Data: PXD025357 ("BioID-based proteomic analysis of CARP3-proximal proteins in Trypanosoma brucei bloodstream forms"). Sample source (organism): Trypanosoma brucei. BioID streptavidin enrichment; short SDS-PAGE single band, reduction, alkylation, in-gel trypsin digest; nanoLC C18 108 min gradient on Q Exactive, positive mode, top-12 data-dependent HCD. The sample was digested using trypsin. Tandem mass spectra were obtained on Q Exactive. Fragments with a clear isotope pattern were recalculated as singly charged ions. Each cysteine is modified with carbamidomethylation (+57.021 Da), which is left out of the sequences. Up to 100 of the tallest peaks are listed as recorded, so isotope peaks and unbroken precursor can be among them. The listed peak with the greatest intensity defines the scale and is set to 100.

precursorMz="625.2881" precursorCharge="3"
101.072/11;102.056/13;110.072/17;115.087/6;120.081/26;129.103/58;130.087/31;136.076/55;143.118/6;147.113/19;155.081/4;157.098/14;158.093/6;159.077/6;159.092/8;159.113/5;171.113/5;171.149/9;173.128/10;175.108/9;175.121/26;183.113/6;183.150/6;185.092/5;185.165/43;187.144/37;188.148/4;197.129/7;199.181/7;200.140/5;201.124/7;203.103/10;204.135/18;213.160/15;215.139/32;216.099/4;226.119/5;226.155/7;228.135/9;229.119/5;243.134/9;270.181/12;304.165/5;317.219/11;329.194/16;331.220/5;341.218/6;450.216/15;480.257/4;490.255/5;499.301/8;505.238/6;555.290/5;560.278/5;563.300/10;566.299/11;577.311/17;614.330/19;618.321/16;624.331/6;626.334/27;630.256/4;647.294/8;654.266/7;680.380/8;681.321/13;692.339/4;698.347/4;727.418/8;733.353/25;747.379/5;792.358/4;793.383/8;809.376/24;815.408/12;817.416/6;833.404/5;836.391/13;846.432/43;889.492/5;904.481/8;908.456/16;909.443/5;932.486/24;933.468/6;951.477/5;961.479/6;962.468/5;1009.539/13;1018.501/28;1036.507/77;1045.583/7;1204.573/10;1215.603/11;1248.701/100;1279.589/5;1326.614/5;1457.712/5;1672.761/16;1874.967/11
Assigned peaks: y1 at 175.121 | y4 at 450.216 | y5 at 563.300 | y6 at 692.339 | y7 at 793.383 | y9 at 961.479 | y10 at 1018.501 | y11 at 1204.573 | y16 2+ at 836.391 | b2 at 203.103 | y1-NH3 at 158.093 | y8-H2O at 846.432 | b2-H2O at 185.092 | a2 at 175.108 | imm. E at 102.056 | imm. H at 110.072 | imm. W at 159.092
Candidate: TTGDGTHWGPATEIGMSR
Confidence: fairly confident
Modified residues: none; Theoretical neutral mass: 1872.8425 Da; Bond coverage: 9 of 17; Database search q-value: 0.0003; Taxon: Trypanosoma brucei; Residues the ladder does not order: G3-H7, P10-A11, G15-S17